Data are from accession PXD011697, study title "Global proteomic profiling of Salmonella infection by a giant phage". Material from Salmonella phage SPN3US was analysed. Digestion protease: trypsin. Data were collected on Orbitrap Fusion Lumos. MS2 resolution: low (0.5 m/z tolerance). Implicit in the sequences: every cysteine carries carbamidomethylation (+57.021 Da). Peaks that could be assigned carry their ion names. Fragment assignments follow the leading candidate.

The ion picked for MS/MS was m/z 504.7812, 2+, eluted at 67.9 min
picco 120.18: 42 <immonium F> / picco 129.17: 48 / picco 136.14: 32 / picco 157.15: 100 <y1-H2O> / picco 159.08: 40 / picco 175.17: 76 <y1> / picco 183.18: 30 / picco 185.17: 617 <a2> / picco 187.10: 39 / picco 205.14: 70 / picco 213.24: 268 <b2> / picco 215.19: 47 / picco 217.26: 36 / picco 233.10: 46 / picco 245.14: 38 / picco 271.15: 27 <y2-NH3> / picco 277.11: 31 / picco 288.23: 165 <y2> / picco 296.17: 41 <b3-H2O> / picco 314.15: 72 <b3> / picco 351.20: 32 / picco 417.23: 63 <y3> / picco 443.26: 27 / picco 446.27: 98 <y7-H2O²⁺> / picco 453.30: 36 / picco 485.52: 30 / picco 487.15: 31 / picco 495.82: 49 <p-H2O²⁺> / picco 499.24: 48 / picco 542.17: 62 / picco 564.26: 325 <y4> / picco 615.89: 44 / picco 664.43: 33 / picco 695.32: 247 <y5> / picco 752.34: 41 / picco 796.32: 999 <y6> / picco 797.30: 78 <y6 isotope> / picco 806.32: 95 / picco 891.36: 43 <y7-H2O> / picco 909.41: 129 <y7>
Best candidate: VLTMFELR
Confidence: very strong, 99%
Elemental formula: C46H77N11O12S
Mass error: +0.5 ppm
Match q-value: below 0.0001
Precursor neutral mass: 1007.548 Da
Residues whose order the peaks leave open: none